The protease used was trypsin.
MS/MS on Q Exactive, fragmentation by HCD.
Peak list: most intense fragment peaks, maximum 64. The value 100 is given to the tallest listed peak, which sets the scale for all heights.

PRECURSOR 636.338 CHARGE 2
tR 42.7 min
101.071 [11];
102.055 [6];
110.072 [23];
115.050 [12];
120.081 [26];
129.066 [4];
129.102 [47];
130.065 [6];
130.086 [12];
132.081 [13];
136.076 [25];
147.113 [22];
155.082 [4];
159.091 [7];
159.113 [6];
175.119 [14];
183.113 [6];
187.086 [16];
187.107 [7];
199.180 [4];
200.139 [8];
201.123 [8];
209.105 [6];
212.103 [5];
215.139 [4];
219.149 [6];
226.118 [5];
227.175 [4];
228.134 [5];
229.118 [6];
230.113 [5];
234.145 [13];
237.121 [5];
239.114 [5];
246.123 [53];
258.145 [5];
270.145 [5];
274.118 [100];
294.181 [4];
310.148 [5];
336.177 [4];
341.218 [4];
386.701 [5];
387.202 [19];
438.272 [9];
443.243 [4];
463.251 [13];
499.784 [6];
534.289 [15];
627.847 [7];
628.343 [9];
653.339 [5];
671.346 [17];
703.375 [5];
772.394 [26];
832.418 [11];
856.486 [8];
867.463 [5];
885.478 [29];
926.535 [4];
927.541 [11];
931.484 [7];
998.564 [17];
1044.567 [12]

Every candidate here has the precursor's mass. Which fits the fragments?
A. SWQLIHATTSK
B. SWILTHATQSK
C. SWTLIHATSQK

It is B, SWILTHATQSK. Count the b and y ions that match: 6 for A, 14 for B and 8 for C.

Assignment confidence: 0.99
Marked peaks: 101.071 imm. Q, 110.072 imm. H, 129.102 y1-H2O, 130.086 y1-NH3, 147.113 y1, 159.091 imm. W, 199.180 int IL-CO, 209.105 int HA, 212.103 int TQ-H2O, 215.139 int LT, 227.175 int IL, 230.113 int TQ, 234.145 y2, 239.114 int TH, 246.123 a2, 274.118 b2, 310.148 int THA, 336.177 y6++, 386.701 y7++, 387.202 b3, 443.243 y8++, 463.251 y4, 499.784 y9++, 534.289 y5, 653.339 y6-H2O, 671.346 y6, 772.394 y7, 867.463 y8-H2O, 885.478 y8, 998.564 y9